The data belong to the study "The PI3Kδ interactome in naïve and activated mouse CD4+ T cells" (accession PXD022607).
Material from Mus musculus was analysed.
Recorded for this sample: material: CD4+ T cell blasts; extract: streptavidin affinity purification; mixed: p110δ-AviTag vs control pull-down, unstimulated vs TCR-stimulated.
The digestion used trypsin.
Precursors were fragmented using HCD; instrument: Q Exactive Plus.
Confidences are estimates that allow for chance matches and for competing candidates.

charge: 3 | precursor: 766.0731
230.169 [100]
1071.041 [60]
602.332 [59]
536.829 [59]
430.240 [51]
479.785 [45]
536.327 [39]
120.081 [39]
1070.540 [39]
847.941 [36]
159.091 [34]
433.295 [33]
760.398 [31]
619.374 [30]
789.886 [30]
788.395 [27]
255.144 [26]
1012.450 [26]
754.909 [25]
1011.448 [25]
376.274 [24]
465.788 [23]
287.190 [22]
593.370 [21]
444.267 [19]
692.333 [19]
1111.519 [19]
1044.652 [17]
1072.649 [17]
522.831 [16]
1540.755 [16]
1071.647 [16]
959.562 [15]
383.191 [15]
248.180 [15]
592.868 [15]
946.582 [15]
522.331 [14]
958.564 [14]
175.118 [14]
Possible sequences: none found